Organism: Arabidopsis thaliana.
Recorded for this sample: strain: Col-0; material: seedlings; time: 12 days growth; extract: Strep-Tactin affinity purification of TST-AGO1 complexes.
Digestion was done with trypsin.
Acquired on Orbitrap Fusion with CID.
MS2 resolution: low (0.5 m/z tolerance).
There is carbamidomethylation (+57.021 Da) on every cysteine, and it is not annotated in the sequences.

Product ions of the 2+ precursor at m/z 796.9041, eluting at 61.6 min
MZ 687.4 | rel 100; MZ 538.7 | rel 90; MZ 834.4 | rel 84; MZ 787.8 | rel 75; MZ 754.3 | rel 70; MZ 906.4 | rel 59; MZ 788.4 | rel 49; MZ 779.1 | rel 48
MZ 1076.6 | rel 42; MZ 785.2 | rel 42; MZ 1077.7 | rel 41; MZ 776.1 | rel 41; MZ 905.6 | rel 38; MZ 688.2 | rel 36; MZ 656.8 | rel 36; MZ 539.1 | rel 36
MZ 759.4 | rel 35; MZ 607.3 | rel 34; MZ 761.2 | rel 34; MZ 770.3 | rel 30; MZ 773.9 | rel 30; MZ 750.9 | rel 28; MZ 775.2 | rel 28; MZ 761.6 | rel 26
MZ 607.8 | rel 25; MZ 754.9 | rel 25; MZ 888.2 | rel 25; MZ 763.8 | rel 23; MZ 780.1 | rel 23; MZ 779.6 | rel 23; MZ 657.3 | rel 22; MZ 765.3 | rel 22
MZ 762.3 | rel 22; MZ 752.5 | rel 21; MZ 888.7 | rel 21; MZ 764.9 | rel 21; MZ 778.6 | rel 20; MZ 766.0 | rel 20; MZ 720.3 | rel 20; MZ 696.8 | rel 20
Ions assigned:
mz,ion
687.4,y6
834.4,y7
787.8,prec-H2O++
906.4,b9
905.6,y8
759.4,b8
Best match: SIEEASAAFPCLLGK
Estimated probability: 0.90
Modifications: only the fixed ones
Elemental formula: C70H113N17O23S
Explained intensity: 26%
Bonds covered: 3 of 14
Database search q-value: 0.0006
Order not shown by the fragments: S1-A7, P10-K15